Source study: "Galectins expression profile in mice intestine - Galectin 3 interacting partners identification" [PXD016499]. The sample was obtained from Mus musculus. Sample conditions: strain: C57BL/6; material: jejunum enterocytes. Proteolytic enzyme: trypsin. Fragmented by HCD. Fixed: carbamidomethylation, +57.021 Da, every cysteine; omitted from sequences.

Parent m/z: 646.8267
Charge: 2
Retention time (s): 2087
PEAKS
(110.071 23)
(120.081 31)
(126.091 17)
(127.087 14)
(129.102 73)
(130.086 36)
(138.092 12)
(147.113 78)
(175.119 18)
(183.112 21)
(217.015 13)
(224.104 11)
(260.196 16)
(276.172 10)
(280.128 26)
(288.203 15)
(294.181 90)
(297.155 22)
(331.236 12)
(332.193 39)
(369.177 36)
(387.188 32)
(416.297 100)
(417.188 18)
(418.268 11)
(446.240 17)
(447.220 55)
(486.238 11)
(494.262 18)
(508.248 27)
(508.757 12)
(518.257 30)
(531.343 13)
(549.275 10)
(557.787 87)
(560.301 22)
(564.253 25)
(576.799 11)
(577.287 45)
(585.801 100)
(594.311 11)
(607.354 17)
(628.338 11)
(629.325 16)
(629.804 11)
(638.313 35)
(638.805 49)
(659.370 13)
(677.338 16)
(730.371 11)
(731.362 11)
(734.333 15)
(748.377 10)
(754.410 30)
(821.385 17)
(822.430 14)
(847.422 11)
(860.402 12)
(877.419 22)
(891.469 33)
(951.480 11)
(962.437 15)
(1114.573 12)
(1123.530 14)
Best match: no reliable match